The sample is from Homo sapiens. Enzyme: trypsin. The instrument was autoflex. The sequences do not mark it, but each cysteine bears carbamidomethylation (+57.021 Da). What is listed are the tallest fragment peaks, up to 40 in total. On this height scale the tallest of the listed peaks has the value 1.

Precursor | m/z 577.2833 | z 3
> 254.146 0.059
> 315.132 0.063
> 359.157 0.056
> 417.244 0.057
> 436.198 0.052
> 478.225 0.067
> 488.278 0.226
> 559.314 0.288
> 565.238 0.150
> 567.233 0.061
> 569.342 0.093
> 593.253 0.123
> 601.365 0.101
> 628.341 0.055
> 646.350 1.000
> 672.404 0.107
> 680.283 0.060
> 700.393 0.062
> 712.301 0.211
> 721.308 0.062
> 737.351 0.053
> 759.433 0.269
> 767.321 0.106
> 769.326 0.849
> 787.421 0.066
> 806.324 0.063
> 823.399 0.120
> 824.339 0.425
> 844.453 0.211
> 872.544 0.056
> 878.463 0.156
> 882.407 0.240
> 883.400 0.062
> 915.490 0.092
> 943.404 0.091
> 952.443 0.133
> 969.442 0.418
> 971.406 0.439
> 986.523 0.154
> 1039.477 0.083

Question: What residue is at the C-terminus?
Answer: Arginine (R).

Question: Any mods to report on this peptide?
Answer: No, there is none to report.

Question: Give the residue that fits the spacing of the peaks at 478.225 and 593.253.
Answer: Gap of 115.028 observed, consistent with residue mass 115.027 for aspartate (D).

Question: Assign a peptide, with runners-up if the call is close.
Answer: KYDADSSGFISAAELR, almost certain

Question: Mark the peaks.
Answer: 359.157 (internal-SAAE), 417.244 (y3), 478.225 (b4), 488.278 (y4), 559.314 (y5), 593.253 (b5), 628.341 (y6-H2O), 646.350 (y6), 680.283 (b6), 759.433 (y7), 767.321 (b7), 806.324 (b8-H2O), 824.339 (b8), 971.406 (b9)
Apparently also in the isolation window: ALSIGFETCR [z=2] - 436.198 (y3), 565.238 (y4), 712.301 (y5), 769.326 (y6), 882.407 (y7), 969.442 (y8)